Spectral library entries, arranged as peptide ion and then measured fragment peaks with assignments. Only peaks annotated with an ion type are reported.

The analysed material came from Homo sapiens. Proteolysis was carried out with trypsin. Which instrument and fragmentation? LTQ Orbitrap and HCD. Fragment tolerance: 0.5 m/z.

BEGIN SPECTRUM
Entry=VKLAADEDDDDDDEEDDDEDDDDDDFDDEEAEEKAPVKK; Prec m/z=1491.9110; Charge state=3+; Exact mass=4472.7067
(228.17,49) (b2+), (257.18,11) (y2-H2O+), (275.20,41) (y2+),
(313.28,15) (a3+), (323.24,20) (b3-H2O+), (341.28,64) (b3+),
(374.16,12) (y3+), (384.26,18) (a4+), (412.32,33) (b4+),
(413.27,9) (b4+ isotope), (471.34,100) (y4+), (472.32,30) (y4+ isotope),
(483.36,13) (b5+), (500.27,9) (y9++), (524.39,11) (y5-H2O+),
(542.40,51) (y5+), (543.33,18) (y5+ isotope), (598.39,16) (b6+),
(670.48,28) (y6+), (671.43,14) (y6+ isotope), (686.90,11) (y12++),
(727.43,7) (b7+), (744.38,7) (y13++), (799.47,34) (y7+),
(800.49,16) (y7+ isotope), (817.87,9) (y14++), (842.43,15) (b8+),
(875.40,7) (y15++), (928.53,25) (y8+), (929.55,11) (y8+ isotope),
(957.48,13) (b9+), (990.43,8) (y17++), (999.54,34) (y9+),
(1000.56,18) (y9+ isotope), (1072.46,9) (b10+), (1128.58,16) (y10+),
(1187.49,10) (b11+), (1257.71,21) (y11+), (1258.64,14) (y11+ isotope),
(1302.55,10) (b12+), (1372.68,16) (y12+), (1373.73,13) (y12+ isotope),
(1487.71,14) (y13+), (1488.68,12) (y13+ isotope), (1634.78,11) (y14+),
(1635.83,12) (y14+ isotope)
END SPECTRUM
Match confidence: 99%

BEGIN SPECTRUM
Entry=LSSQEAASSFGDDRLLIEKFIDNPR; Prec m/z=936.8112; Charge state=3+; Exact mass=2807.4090
(201.09,21) (b2+), (255.13,14) (y2-NH3+), (270.11,13) (b3-H2O+),
(272.16,20) (y2+), (369.19,16) (y3-NH3+), (386.24,98) (y3+),
(387.20,23) (y3+ isotope), (398.18,16) (b4-H2O+), (416.18,12) (b4+),
(501.23,14) (y4+), (528.14,12) (b5-NH3+), (545.29,8) (b5+),
(614.33,13) (y5+), (757.43,39) (y12++), (761.39,19) (y6+),
(814.97,56) (y13++), (889.53,13) (y7+), (901.45,19) (y15++),
(974.56,17) (y16++), (1017.99,24) (y17++), (1018.48,51) (y8+),
(1061.58,67) (y18++), (1097.53,65) (y19++), (1097.99,56) (b20++),
(1131.57,12) (y9+), (1132.59,100) (y20++), (1197.15,72) (y21++),
(1244.75,11) (y10+), (1261.61,10) (y22++), (1304.77,19) (y23++),
(1348.29,10) (y24++), (1357.73,8) (y11+)
END SPECTRUM
Match confidence: 99%

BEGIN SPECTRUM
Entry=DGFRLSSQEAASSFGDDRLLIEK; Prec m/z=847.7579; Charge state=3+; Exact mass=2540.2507
(276.09,43) (y2+), (446.25,35) (b8++), (476.27,30) (b4+),
(501.40,23) (y8++), (502.21,41) (y4+), (510.77,48) (b9++),
(546.23,44) (b10++), (658.37,42) (b6-H2O+), (659.33,21) (b6-H2O+ isotope),
(676.30,31) (b6+), (745.34,23) (b7-H2O+), (763.39,32) (b7+),
(886.47,51) (y7+), (887.42,24) (y7+ isotope), (891.45,72) (b8+),
(892.46,28) (b8+ isotope), (963.94,22) (b18++), (1020.53,100) (b9+ or b19++),
(1058.57,59) (y9+), (1059.55,47) (y9+ isotope), (1076.99,52) (b20++),
(1091.43,44) (b10+), (1162.63,47) (b11+), (1198.56,32) (b22++),
(1205.57,25) (y10+), (1292.69,40) (y11+), (1293.61,34) (y11+ isotope),
(1379.79,53) (y12+), (1380.67,37) (y12+ isotope), (1450.79,30) (y13+)
END SPECTRUM
Match confidence: 99%

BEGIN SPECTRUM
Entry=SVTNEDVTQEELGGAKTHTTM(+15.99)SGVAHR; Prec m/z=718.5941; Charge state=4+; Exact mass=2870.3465
(288.10,31) (b3+), (482.22,24) (y4+), (626.32,24) (y6+),
(710.05,32) (y20+++), (735.85,21) (y14++), (763.88,100) (y15++),
(773.35,25) (y7+), (820.39,70) (y16++), (874.48,42) (y8+),
(884.95,52) (y17++), (949.93,63) (y18++), (975.44,35) (y9+),
(1064.50,79) (y20++), (1112.51,22) (y10+), (1113.51,33) (y21++),
(1213.53,48) (y11+)
END SPECTRUM
Match confidence: 99%

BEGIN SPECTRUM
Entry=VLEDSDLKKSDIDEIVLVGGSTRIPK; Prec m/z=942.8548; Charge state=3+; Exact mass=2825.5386
(213.10,29) (b2+), (226.12,8) (y2-H2O+), (227.14,9) (y2-NH3+),
(244.18,20) (y2+), (314.19,10) (a3+), (342.15,8) (b3+),
(457.20,11) (b4+), (544.27,7) (b5+), (614.38,8) (y5+),
(659.31,10) (b6+), (729.92,9) (b13++), (758.47,21) (y7+),
(759.43,11) (y7+ isotope), (772.43,9) (b7+), (794.38,15) (b14++),
(797.47,10) (y8-H2O+), (815.45,100) (y8+), (816.49,51) (y8+ isotope),
(900.93,15) (b16++), (914.55,71) (y9+), (915.54,38) (y9+ isotope),
(1027.65,47) (y10+), (1126.72,33) (y11+), (1127.74,11) (y11+ isotope),
(1458.75,9) (b13+), (1483.83,8) (y14+)
END SPECTRUM
Match confidence: 99%

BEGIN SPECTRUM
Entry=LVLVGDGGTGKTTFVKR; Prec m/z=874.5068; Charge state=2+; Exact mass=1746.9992
(213.17,100) (b2+), (303.19,8) (y2+), (326.26,41) (b3+),
(385.21,11) (y3-NH3+), (402.21,10) (y3+), (549.31,9) (y4+),
(576.33,20) (y11++), (633.83,6) (y12++), (636.30,4) (b7-H2O+),
(650.42,10) (y5+), (662.33,19) (y13++), (711.84,21) (y14++),
(751.43,23) (y6+), (752.47,8) (y6+ isotope), (768.45,16) (y15++),
(817.94,5) (y16++), (879.50,7) (y7+), (936.55,21) (y8+),
(937.58,13) (y8+ isotope), (1037.61,9) (y9+), (1038.63,7) (y9+ isotope),
(1094.68,10) (y10+), (1134.60,5) (y11-NH3+), (1151.65,49) (y11+),
(1152.66,32) (y11+ isotope), (1266.70,23) (y12+), (1267.57,8) (y12+ isotope),
(1305.76,8) (y13-H2O+), (1306.67,10) (y13-NH3+), (1307.64,5) (y13-NH3+ isotope),
(1323.66,86) (y13+), (1324.71,60) (y13+ isotope), (1422.74,30) (y14+),
(1423.79,28) (y14+ isotope), (1535.85,11) (y15+)
END SPECTRUM
Match confidence: 99%